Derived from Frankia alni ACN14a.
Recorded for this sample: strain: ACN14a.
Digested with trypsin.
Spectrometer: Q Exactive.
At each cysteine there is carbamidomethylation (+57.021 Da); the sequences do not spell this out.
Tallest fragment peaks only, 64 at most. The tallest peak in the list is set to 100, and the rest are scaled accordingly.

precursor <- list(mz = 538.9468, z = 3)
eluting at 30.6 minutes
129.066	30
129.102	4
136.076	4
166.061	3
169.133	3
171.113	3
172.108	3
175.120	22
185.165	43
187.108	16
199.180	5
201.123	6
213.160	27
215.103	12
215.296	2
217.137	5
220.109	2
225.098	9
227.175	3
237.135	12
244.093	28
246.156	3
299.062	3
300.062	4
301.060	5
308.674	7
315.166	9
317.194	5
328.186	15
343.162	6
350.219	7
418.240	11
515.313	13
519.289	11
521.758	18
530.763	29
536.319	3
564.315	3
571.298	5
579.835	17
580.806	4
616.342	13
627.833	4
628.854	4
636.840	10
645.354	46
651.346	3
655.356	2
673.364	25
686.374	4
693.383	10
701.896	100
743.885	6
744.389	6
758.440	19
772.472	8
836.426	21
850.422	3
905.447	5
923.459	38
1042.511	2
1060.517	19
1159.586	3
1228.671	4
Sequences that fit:
#1 GADVLVHSYGPTTAAR | secure, 99%
Molecular formula: C70H111N21O23 | Monoisotopic mass: 1613.8162 Da | Precursor error: +1.5 ppm | Cleavages seen: 14 of 15 | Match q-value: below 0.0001 | Source protein: Acyl-CoA transferases/carnitine dehydratase (FRAAL4675, Q0RGR9) | Position in protein: 95-110
Annotation: 129.066 b2; 136.076 immonium Y; 175.120 y1; 185.165 int(VL-CO); 187.108 int(DV-CO); 213.160 int(VL); 215.103 int(DV); 225.098 int(HS); 237.135 int(VH); 244.093 b3; 246.156 y2; 308.674 y6²⁺; 315.166 a4; 317.194 y3; 328.186 int(DVL); 343.162 b4; 350.219 int(LVH); 418.240 y4; 519.289 y5; 521.758 y10-H2O²⁺; 530.763 y10²⁺; 616.342 y6; 627.833 y12-H2O²⁺; 636.840 y12²⁺; 655.356 y7-H2O; 673.364 y7; 686.374 y13²⁺; 743.885 y14²⁺; 744.389 y14²⁺ iso1; 836.426 y8; 905.447 y9-H2O; 923.459 y9; 1042.511 y10-H2O; 1060.517 y10; 1159.586 y11